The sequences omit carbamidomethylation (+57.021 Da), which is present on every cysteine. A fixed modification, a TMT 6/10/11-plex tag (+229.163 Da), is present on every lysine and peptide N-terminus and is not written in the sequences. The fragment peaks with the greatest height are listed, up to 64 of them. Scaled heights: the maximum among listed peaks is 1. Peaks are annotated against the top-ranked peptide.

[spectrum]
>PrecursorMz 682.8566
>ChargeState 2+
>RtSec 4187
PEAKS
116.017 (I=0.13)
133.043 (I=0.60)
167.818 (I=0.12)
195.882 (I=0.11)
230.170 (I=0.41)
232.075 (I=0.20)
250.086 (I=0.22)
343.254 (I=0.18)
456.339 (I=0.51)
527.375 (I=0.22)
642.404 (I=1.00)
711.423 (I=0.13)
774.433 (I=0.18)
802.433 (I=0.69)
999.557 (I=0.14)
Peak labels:
ion	m/z
Imm-C(cam)	133.04
cleaved tag	230.17
y2-H2O	232.08
y2	250.09
b1	343.25
b2	456.34
b3	527.38
b4	642.40
a5	774.43
b5	802.43
Proposed sequence: LLADCITVCA
Conf.: 99%
Molecular formula: C55[13C]4H102N13[15N]O18S2; Theoretical neutral mass: 1363.7042 Da; Precursor mass error: -4.1 ppm; Matched intensity: 87%; Bonds covered: 6 of 9; Observed mass: 1363.699 Da; Residues the ladder does not order: I6-V8, C9-A10

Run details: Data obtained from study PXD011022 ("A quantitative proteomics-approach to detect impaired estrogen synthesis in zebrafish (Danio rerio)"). Derived from Danio rerio. Sample details: material: liver; time: 21 days exposure. Protease for the digest: trypsin. Analysis was carried out on Q Exactive.